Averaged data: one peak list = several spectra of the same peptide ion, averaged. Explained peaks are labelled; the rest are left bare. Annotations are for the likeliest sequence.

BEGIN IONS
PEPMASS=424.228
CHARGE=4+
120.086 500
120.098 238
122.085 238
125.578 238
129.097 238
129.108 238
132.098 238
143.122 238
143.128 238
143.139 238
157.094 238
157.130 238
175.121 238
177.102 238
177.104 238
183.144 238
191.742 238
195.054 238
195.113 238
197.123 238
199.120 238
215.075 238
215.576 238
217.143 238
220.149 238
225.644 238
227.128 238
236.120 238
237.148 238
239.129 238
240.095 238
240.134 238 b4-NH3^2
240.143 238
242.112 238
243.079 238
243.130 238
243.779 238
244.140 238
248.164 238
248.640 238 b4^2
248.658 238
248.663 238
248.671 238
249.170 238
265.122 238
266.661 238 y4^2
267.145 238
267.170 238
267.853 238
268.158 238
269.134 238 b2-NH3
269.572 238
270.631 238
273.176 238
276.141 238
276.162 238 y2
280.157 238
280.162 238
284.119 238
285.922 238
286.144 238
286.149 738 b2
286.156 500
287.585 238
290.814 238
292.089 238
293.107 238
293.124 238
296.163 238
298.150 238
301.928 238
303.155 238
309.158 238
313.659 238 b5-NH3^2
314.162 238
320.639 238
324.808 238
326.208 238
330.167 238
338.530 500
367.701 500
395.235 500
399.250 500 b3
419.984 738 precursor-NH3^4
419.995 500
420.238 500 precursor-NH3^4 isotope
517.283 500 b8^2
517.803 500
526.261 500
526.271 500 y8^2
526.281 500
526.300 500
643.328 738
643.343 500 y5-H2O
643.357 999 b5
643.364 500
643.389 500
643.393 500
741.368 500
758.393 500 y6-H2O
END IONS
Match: ERLPFFKDEQKEK
Conf.: 98%
Modifications: none; Elemental formula: C77H120N20O23; Calculated mass: 1692.8835 Da; Explained intensity: 22%; Cleavages seen: 7 of 12; Species: Zea mays

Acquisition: Species of origin: Zea mays. Fragmentation technique: CID.